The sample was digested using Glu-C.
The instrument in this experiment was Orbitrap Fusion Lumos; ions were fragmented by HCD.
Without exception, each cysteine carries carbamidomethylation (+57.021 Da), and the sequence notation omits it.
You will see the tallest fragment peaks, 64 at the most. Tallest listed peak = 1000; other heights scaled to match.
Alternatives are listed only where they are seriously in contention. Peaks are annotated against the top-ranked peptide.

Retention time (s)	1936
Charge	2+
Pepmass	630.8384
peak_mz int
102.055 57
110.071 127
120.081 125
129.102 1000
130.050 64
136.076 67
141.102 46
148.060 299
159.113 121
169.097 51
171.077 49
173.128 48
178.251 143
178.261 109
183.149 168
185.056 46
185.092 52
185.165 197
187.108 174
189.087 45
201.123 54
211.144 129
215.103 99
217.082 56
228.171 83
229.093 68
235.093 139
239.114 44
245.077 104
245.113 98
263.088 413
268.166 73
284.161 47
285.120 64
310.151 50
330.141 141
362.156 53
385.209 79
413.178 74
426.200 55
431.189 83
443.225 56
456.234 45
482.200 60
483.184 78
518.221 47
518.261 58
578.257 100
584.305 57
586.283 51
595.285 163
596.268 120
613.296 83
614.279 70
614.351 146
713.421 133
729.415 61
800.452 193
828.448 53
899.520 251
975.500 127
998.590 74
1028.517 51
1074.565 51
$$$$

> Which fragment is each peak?
102.055 imm(E), 130.050 y1-H2O, 148.060 y1, 159.113 a2, 169.097 b2-H2O, 187.108 b2, 245.077 y2-H2O, 263.088 y2, 268.166 b3-H2O, 362.156 y3, 385.209 internal-AVVD, 729.415 b7, 800.452 b8, 899.520 b9, 975.500 y9, 998.590 b10, 1074.565 y10

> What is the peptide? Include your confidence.
VSVSDKLAVVDE (confidence 99%)